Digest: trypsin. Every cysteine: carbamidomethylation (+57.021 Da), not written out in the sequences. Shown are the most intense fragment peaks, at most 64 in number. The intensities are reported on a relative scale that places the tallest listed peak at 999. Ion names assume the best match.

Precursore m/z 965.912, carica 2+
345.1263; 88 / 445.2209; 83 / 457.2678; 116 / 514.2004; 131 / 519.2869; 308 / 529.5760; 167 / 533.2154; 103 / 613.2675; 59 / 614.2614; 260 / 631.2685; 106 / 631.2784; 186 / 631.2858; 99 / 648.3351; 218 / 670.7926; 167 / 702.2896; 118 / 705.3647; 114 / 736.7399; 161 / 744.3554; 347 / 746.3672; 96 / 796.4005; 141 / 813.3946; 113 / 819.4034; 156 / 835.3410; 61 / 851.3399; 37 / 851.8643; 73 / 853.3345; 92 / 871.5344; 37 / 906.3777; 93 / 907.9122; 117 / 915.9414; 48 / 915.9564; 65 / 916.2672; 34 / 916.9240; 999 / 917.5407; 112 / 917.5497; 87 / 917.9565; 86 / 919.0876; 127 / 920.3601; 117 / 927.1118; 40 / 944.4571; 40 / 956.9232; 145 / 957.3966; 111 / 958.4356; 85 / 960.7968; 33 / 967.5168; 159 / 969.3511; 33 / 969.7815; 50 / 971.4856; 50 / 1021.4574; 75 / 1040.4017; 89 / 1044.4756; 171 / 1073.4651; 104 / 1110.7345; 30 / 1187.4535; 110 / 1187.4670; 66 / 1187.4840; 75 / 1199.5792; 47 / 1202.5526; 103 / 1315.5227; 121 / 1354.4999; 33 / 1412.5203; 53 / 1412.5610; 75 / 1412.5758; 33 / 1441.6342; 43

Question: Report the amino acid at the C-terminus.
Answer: K = lysine.

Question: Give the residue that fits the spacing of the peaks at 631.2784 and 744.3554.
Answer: A gap of 113.0770 fits leucine or isoleucine (L/I), residue mass 113.0841.

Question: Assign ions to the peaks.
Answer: y4 519.2869 | y5 648.3351 | y6 705.3647 | y10 1187.4670 | y15^2 851.8643 | b6 631.2784 | b7 744.3554 | b9 1040.4017 | b13 1412.5203 | y11-H3PO4 1202.5526 | b5-H2O 514.2004 | b6-H2O 613.2675 | b8-H3PO4 813.3946 | p-H3PO4^2 916.9240 | p-H2O^2 956.9232 | p-NH3^2 957.3966

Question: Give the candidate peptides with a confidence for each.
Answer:
- PMDTSVLS(+79.97)EEGGEPFQK 99%

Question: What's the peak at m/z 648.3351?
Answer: The ion observed at m/z 648.3351 is y5. It represents the last 5 residues (EPFQK), charge 1+.

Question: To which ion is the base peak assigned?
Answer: m/z 916.9240 is p-H3PO4^2: the whole peptide after loss of phosphoric acid.